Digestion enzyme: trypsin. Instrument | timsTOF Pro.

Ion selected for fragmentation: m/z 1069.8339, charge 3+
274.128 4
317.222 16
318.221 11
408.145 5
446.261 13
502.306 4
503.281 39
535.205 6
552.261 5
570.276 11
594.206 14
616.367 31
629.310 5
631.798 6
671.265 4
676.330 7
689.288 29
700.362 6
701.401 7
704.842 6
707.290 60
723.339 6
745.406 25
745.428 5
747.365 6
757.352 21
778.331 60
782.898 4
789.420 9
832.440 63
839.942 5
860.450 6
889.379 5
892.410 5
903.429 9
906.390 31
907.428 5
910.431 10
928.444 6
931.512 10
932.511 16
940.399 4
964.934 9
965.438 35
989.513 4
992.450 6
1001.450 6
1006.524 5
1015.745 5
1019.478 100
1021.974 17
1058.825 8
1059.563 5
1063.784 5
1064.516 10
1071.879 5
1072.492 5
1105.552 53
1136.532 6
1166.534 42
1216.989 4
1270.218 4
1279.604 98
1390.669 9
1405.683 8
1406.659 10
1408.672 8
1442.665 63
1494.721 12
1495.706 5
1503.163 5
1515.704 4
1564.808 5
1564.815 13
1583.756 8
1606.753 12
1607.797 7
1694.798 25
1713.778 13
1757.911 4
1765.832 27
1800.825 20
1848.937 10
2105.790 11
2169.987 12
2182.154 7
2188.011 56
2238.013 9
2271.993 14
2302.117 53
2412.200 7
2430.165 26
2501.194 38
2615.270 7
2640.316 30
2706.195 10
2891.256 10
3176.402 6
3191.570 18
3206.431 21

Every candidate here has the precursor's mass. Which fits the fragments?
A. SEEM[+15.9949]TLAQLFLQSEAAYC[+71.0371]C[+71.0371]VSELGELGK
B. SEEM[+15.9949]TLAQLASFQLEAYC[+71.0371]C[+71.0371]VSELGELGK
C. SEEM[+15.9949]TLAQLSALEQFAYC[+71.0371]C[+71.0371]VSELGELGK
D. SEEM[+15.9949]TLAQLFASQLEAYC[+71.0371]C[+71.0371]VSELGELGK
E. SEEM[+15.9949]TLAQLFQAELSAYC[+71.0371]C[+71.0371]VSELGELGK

It is A, SEEM[+15.9949]TLAQLFLQSEAAYC[+71.0371]C[+71.0371]VSELGELGK.

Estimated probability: 99%
Peak annotations:
y3 317.222
y4 446.261
int(QLFL) 502.306
y5 503.281
b5 594.206
y6 616.367
y11-NH3^2 631.798
b6-H2O 689.288
b6 707.290
y7 745.406
y13^2 757.352
b7 778.331
y8 832.440
y16-NH3^2 892.410
b8 906.390
y9 931.512
y17^2 964.934
b9-H2O 1001.450
b9 1019.478
y10 1105.552
b10 1166.534
b11 1279.604
b12-NH3 1390.669
y12 1442.665
b13 1494.721
y13-H2O 1495.706
b14-NH3 1606.753
b15 1694.798
y15 1713.778
b16 1765.832
y16 1800.825
y20 2302.117
y21-H2O 2412.200
y21 2430.165
y22 2501.194
b25 2891.256